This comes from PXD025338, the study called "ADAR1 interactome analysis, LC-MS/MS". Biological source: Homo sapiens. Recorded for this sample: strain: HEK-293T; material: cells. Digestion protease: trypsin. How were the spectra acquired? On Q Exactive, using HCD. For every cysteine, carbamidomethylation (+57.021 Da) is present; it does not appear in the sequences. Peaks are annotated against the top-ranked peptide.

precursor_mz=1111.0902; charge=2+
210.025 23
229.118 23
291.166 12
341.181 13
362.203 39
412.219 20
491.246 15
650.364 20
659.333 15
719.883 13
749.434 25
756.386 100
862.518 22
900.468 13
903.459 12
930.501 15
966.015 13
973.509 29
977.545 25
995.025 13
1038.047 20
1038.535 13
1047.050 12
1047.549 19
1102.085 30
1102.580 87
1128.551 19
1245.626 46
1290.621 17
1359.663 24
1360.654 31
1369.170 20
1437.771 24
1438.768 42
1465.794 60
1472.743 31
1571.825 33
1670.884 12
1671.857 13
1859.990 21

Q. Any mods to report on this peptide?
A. No, there is none to report.

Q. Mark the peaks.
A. 291.166 [y3], 362.203 [y4], 491.246 [y5], 659.333 [y7], 756.386 [y8], 903.459 [y9], 1245.626 [y12], 1359.663 [y13], 1472.743 [y14], 1571.825 [y15], 1670.884 [y16], 973.509 [y18++], 650.364 [b5], 749.434 [b6], 862.518 [b7], 1465.794 [b12], 1859.990 [b16], 930.501 [b16++], 966.015 [b17++], 1038.047 [b19++], 1102.085 [parent-H2O++], 1102.580 [parent-NH3++]

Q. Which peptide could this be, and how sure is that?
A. FKFQVVINGREFPPAEAGSK, probability 99%

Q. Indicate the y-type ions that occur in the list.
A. y3, y4, y5, y7, y8, y9, y12, y13, y14, y15, y16 and y18.

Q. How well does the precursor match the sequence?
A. Error -1.5 ppm vs. calculated m/z 1111.0918.

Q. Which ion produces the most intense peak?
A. m/z 756.386: y8, the last 8 residues (PPAEAGSK), charge 1+.